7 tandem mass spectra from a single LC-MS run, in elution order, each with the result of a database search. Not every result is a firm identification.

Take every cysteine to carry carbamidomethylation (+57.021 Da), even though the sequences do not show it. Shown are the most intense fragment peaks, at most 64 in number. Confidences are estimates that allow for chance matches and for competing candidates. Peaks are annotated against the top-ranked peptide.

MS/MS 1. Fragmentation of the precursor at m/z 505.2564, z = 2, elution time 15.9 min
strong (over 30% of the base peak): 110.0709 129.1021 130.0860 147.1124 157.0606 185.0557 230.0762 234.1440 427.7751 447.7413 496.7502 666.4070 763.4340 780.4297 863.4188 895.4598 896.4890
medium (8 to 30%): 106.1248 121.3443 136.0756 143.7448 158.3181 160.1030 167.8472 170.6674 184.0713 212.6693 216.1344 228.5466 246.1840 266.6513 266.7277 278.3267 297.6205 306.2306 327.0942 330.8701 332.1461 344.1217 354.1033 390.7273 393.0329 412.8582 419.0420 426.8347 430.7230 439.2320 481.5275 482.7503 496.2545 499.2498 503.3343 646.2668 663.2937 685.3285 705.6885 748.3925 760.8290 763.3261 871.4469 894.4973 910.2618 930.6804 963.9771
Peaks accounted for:
m/z 129.1021: y1-H2O
m/z 130.0860: y1-NH3
m/z 136.0756: immonium Y
m/z 147.1124: y1
m/z 216.1344: y2-H2O
m/z 230.0762: b2
m/z 234.1440: y2
m/z 327.0942: b3-NH3
m/z 332.1461: b5 2+
m/z 344.1217: b3
m/z 390.7273: y6 2+
m/z 439.2320: y7-NH3 2+
m/z 447.7413: y7 2+
m/z 496.2545: prec-H2O 2+
m/z 496.7502: prec-NH3 2+
m/z 503.3343: y4
m/z 646.2668: b5-NH3
m/z 663.2937: b5
m/z 780.4297: y6
Match: N(deam)NNYRISK 65%; alternatively NN(deam)NYRISK 35%
The fragments leave the site open.

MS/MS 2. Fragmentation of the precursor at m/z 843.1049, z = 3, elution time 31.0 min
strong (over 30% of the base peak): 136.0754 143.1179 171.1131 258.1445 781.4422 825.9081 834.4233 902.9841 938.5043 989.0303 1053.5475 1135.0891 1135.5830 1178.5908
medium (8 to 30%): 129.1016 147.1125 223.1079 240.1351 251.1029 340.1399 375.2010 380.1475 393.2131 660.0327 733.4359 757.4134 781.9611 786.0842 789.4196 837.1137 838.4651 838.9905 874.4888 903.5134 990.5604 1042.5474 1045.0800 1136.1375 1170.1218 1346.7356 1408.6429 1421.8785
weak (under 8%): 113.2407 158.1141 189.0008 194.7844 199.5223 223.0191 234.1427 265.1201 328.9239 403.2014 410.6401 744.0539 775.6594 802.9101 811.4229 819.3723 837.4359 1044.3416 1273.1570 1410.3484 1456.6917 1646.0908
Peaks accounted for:
m/z 129.1016: y1-H2O
m/z 136.0754: immonium Y
m/z 143.1179: a2
m/z 147.1125: y1
m/z 171.1131: b2
m/z 223.1079: internal SY-CO
m/z 240.1351: b3-H2O
m/z 251.1029: internal SY
m/z 258.1445: b3
m/z 380.1475: internal SYE
m/z 403.2014: b4-H2O
m/z 781.4422: y14 2+
m/z 838.4651: y15 2+
m/z 902.9841: y16 2+
m/z 938.5043: y17 2+
m/z 989.0303: y18 2+
m/z 1053.5475: y19 2+
m/z 1135.0891: y20 2+
m/z 1135.5830: y20 2+ isotope
m/z 1178.5908: y21 2+
Match: GLSYETAENPRPVGQLADRPEVK with an M+1 precursor 90%

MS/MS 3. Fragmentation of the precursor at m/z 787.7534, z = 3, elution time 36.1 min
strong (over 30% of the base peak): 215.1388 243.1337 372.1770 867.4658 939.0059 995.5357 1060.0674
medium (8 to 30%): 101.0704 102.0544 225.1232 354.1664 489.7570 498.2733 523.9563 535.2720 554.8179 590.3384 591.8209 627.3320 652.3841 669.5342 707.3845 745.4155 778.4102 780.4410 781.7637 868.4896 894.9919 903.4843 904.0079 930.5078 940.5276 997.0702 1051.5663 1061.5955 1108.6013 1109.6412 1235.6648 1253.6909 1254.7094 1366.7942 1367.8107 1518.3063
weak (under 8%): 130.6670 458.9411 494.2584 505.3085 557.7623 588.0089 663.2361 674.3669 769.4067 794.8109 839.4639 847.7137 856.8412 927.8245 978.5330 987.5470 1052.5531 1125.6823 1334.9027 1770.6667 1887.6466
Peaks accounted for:
m/z 101.0704: immonium Q
m/z 102.0544: a1
m/z 215.1388: a2
m/z 225.1232: b2-H2O
m/z 243.1337: b2
m/z 354.1664: b3-H2O
m/z 372.1770: b3
m/z 489.7570: y8-NH3 2+
m/z 498.2733: y8 2+
m/z 505.3085: y4
m/z 535.2720: b9 2+
m/z 554.8179: y9 2+
m/z 590.3384: y10 2+
m/z 591.8209: b10 2+
m/z 627.3320: b11 2+
m/z 652.3841: y5
m/z 780.4410: y6
m/z 781.7637: prec-H2O 3+
m/z 839.4639: y14 2+
m/z 867.4658: y7
m/z 894.9919: y15-NH3 2+
m/z 903.4843: y15 2+
m/z 930.5078: y16-NH3 2+
m/z 939.0059: y16 2+
m/z 995.5357: y8
m/z 1051.5663: y18-NH3 2+
m/z 1060.0674: y18 2+
m/z 1108.6013: y9
m/z 1235.6648: b11-H2O
Match: ELEIAQDRNIAIQSQFTRTK 99%

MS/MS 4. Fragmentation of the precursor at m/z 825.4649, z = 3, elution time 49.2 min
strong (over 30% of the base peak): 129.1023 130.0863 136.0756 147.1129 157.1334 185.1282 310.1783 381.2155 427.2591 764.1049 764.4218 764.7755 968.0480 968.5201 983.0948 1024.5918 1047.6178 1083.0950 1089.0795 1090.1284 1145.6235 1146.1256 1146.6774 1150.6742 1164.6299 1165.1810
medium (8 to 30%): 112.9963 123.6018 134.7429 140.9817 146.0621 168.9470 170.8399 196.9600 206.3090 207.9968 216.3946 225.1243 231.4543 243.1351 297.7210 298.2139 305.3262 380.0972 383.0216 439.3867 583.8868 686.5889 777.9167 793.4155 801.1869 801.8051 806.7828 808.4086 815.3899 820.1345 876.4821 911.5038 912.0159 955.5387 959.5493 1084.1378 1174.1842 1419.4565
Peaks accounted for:
m/z 129.1023: y1-H2O
m/z 130.0863: y1-NH3
m/z 136.0756: immonium Y
m/z 147.1129: y1
m/z 157.1334: a2
m/z 185.1282: b2
m/z 298.2139: b3
m/z 310.1783: y2
m/z 381.2155: y3
m/z 427.2591: b4
m/z 1083.0950: b20 2+
m/z 1089.0795: y19 2+
m/z 1145.6235: y20 2+
m/z 1146.1256: y20 2+ isotope
m/z 1164.6299: b21 2+
Match: ALIEILATRTNAEIRAIN(deam)EAYK 60%; alternatively ALIEILATRTN(deam)AEIRAINEAYK 30%
The fragments leave the site open.

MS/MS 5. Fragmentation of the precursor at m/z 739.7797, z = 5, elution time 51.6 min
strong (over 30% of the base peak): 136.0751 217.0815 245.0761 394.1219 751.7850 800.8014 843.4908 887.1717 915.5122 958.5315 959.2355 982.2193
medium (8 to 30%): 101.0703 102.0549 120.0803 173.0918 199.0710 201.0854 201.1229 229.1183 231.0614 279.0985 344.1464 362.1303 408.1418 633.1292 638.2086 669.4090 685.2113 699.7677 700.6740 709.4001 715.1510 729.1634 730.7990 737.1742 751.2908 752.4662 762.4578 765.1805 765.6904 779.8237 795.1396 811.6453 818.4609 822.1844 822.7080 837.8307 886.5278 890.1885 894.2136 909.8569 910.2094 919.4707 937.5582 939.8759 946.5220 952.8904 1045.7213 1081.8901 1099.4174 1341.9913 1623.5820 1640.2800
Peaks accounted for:
m/z 101.0703: immonium Q
m/z 102.0549: immonium E
m/z 120.0803: immonium F
m/z 136.0751: immonium Y
m/z 173.0918: internal AE-CO
m/z 201.0854: internal AE
m/z 201.1229: internal TV
m/z 217.0815: a2
m/z 229.1183: internal DL
m/z 231.0614: internal DD
m/z 245.0761: b2
m/z 279.0985: internal YD
m/z 344.1464: internal DDL
m/z 394.1219: internal YDD
m/z 408.1418: b3
m/z 699.7677: y18 3+
m/z 751.2908: b6
m/z 751.7850: y20 3+
m/z 800.8014: y21 3+
m/z 843.4908: y22 3+
m/z 915.5122: y24 3+
m/z 958.5315: y25 3+
m/z 982.2193: y26 3+
Match: DEYDDLAESEQFGVVM(ox)GTVPRLRPRLNAILFK 90%

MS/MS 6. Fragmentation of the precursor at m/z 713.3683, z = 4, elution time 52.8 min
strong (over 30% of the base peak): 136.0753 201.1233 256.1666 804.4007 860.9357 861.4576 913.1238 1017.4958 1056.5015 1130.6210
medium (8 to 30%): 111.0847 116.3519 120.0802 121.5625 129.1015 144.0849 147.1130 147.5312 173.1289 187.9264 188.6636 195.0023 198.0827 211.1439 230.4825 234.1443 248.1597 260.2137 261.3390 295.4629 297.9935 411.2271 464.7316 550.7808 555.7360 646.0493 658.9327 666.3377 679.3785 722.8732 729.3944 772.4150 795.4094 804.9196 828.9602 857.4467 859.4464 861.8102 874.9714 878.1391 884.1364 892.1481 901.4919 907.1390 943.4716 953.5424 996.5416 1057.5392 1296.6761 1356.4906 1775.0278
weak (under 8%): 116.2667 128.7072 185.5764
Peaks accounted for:
m/z 120.0802: immonium F
m/z 129.1015: y1-H2O
m/z 136.0753: immonium Y
m/z 147.1130: y1
m/z 173.1289: a2
m/z 201.1233: b2
m/z 248.1597: y2
m/z 411.2271: y3
m/z 464.7316: b9-H2O 2+
m/z 722.8732: y11 2+
m/z 804.4007: y12 2+
m/z 860.9357: y13 2+
m/z 913.1238: y23 3+
m/z 1017.4958: b10
Match: ISSTRNEASALLYLLM(ox)RNNFEYTK 90%

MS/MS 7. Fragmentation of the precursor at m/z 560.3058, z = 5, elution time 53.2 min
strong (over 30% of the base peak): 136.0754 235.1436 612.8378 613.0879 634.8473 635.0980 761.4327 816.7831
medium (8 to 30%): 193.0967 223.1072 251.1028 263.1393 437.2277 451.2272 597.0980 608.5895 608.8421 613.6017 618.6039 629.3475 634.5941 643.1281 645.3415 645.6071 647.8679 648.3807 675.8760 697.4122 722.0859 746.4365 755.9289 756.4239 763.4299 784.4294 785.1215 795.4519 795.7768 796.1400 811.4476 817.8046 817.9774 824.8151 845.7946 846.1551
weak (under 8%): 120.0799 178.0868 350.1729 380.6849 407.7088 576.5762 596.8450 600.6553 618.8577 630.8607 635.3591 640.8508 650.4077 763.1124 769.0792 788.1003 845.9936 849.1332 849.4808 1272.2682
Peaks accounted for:
m/z 120.0799: immonium F
m/z 136.0754: immonium Y
m/z 235.1436: a2
m/z 263.1393: b2
m/z 350.1729: b3
m/z 645.3415: internal PRIYD
m/z 647.8679: y10 2+
m/z 650.4077: y5
m/z 697.4122: y11 2+
m/z 761.4327: y12 2+
m/z 784.4294: y18 3+
m/z 816.7831: y19 3+
m/z 817.9774: y13 2+
m/z 845.7946: y20 3+
Match: VYSPNM(ox)RWIIQVPRIYDIFRSK 90%

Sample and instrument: The sample originates from Homo sapiens. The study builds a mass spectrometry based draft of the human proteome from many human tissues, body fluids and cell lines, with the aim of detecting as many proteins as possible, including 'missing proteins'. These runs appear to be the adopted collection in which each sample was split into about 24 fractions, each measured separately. Digestion: trypsin. Fragmentation was carried out by HCD.